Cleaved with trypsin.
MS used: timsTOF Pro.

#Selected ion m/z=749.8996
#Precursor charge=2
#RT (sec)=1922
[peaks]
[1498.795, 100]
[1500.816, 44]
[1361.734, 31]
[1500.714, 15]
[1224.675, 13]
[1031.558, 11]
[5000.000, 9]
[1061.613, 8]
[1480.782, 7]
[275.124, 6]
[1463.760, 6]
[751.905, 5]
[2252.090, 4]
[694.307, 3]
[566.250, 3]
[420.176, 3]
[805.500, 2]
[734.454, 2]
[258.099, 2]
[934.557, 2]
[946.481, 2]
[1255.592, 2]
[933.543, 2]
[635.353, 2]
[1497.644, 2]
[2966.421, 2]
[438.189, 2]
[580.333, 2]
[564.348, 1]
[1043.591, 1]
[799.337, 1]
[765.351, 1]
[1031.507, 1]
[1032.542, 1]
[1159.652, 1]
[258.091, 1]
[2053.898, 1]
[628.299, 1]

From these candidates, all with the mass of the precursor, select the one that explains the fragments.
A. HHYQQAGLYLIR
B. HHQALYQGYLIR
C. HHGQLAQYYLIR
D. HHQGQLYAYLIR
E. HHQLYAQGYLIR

Candidate A.

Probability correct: 99%
Fragment assignments: 275.124 b2, 420.176 b3-H2O, 438.189 b3, 564.348 y4, 566.250 b4, 694.307 b5, 734.454 y6, 765.351 b6, 805.500 y7, 933.543 y8, 1061.613 y9, 1224.675 y10, 1361.734 y11, 1498.795 prec